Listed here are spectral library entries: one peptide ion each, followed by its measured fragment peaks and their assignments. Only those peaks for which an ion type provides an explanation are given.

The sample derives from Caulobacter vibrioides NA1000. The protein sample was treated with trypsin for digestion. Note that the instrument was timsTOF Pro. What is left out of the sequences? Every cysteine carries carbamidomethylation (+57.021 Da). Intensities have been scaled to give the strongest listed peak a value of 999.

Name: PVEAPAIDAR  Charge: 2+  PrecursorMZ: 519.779
246.156 118 (y(2)), 282.180 23 (internal-PAI), 300.155 30 (internal-VEA), 321.679 31 (y(6)(2+)), 326.167 392 (b(3))
348.190 13 (y(7)-18(2+)), 369.210 33 (a(4)), 379.200 21 (b(4)-18), 397.207 322 (b(4)), 468.242 35 (internal-PAIDA)
471.252 45 (y(9)(2+)), 474.268 25 (y(4)), 510.774 90 (p-18(2+)), 545.298 62 (y(5)), 565.298 13 (b(6))
625.330 55 (y(6)-17), 642.355 888 (y(6)), 678.391 16 (b(7)), 696.358 31 (y(7)-17), 713.391 736 (y(7))
793.404 17 (b(8)), 824.432 138 (y(8)-18), 842.435 999 (y(8)), 924.492 17 (y(9)-17), 941.502 508 (y(9))
Assignment confidence: 0.99

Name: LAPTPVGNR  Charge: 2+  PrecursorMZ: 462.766
322.178 37 (y(6)(2+)), 346.183 117 (y(3)), 362.189 12 (y(7)-17(2+)), 370.704 107 (y(7)(2+)), 445.250 114 (y(4))
453.759 12 (p-18(2+)), 525.271 49 (y(5)-17), 542.303 999 (y(5)), 625.342 19 (y(6)-18), 643.348 75 (y(6))
722.397 17 (y(7)-18), 723.376 34 (y(7)-17), 740.401 341 (y(7)), 811.445 17 (y(8))
Assignment confidence: 0.99

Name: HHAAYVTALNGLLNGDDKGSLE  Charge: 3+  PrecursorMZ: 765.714
306.144 158 (internal-AAY), 390.695 128 (b(7)(2+)), 405.215 160 (internal-AAYV), 482.751 334 (b(9)(2+)), 539.775 419 (b(10)(2+))
568.284 999 (b(11)(2+)), 616.307 101 (b(12)-17(2+)), 758.384 126 (y(15)(2+)), 762.366 164 (b(7)-18), 763.344 299 (y(7))
820.365 383 (y(8)), 833.410 164 (b(8)-18), 851.410 151 (b(8)), 917.387 273 (y(9)-17), 934.406 579 (y(9))
964.492 353 (b(9)), 965.481 103 (b(19)-18(2+)), 1047.493 433 (y(10)), 1066.027 137 (b(21)-17(2+)), 1135.561 206 (b(11))
1248.645 659 (b(12)), 1361.724 591 (b(13)), 2034.996 856 (b(20)), 2148.080 370 (b(21))
Assignment confidence: 0.99